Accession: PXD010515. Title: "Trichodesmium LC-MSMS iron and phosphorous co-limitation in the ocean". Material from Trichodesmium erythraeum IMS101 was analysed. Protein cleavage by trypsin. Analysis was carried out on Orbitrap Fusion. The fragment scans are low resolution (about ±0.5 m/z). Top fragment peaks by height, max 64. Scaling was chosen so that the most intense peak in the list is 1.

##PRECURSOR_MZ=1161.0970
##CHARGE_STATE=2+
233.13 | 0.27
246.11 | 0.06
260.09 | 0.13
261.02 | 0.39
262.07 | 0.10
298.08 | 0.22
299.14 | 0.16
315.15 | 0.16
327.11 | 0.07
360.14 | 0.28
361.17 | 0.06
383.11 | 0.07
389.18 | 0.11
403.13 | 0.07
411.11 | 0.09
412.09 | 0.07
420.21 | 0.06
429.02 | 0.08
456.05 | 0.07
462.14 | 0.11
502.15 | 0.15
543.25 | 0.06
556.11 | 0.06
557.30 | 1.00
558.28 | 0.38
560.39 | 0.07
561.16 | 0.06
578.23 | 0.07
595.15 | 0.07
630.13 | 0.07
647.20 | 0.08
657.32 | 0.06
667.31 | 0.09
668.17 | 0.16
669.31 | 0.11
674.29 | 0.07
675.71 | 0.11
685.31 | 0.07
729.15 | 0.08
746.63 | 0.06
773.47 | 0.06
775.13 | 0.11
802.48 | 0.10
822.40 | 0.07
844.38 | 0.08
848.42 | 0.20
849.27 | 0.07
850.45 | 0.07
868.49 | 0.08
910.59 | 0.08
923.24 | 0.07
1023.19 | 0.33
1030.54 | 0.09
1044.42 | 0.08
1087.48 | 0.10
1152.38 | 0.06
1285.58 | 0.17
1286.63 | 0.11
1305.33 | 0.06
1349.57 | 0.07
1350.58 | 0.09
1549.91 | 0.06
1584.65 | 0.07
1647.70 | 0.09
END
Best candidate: LFVLNSPSNPTGM(+15.99)VYQPAEIK 90%
Mods: oxidation on M13
Elemental formula: C105H165N25O32S
Calculated monoisotopic mass: 2320.1773 Da
Matched intensity: 44%
Cleavages seen: 9 of 20
Protein: Aminotransferase (Tery_0293, Q119Q1)
Protein positions: 166-186
Organism: Trichodesmium erythraeum
Neutral mass: 2320.179 Da
Fragment matches: 233.13 is a2 | 260.09 is y2 | 261.02 is b2 | 360.14 is b3 | 361.17 is b3 M+1 | 389.18 is y3 | 557.30 is y5 | 558.28 is y5 M+1 | 657.32 is b6-NH3 | 667.31 is y6-H2O | 674.29 is b6 | 675.71 is y12 2+ | 685.31 is y6 | 848.42 is y7 | 849.27 is y7 M+1 | 1349.57 is y12 | 1647.70 is y15